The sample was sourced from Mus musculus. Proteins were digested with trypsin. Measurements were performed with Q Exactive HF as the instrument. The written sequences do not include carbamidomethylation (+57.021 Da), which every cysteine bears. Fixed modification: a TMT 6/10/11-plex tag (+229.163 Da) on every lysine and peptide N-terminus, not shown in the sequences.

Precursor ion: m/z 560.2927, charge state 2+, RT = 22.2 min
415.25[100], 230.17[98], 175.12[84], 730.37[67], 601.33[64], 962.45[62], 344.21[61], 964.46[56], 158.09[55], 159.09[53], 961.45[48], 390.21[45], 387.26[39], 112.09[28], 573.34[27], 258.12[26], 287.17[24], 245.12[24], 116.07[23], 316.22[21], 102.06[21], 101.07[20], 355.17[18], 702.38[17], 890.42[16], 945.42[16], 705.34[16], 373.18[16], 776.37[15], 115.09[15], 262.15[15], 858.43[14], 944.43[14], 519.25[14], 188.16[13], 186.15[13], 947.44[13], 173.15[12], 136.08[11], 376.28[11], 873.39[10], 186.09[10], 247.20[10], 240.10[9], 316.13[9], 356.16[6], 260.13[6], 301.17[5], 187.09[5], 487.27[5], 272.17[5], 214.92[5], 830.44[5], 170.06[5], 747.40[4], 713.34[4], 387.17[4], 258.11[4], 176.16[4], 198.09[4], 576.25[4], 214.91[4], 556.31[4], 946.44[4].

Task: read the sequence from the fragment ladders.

With m/z 560.2927 and charge 2+, the precursor has a neutral mass of 1118.571 Da.

y series read C-terminus first; origin at water plus a proton (19.018):
y1 175.12: +156.10 = R
y2 262.15: +87.03 = S
y3 390.21: +128.06 = Q
y4 519.25: +129.04 = E
y5 705.34: +186.09 = W
y6 776.37: +71.03 = A
Remainder from the last y ion to MH+: 343.21 = N with the terminal +229.16

The b series goes from the N-terminus, and its starting value is a proton (1.007):
b1 344.21: +343.20 = N with the terminal +229.16
b2 415.25: +71.04 = A
b3 601.33: +186.08 = W
b4 730.37: +129.04 = E
b5 858.43: +128.06 = Q
The whole peptide (MH+ - H2O) lies 243.14 above the last b ion, matching a mass that would fit R + S

The peptide matched here is NAWEQSR; its mass is calculated as 1118.567 Da.

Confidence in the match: 0.99
Peak annotations:
| m/z | ion |
|---|---|
| 175.12 | y1 |
| 262.15 | y2 |
| 390.21 | y3 |
| 519.25 | y4 |
| 705.34 | y5 |
| 776.37 | y6 |
| 344.21 | b1 |
| 415.25 | b2 |
| 601.33 | b3 |
| 730.37 | b4 |
| 858.43 | b5 |
| 158.09 | y1-NH3 |
| 245.12 | y2-NH3 |
| 373.18 | y3-NH3 |
| 713.34 | b4-NH3 |
| 316.22 | a1 |
| 387.26 | a2 |
| 573.34 | a3 |
| 702.38 | a4 |
| 830.44 | a5 |
| 240.10 | int. EQ-H2O |
| 258.11 | int. EQ |
| 258.12 | int. AW |
| 316.13 | int. WE |
| 387.17 | int. AWE |
| 101.07 | imm(Q) |
| 102.06 | imm(E) |
| 112.09 | imm(R-NH3) |
| 159.09 | imm(W) |
| 230.17 | tag ion |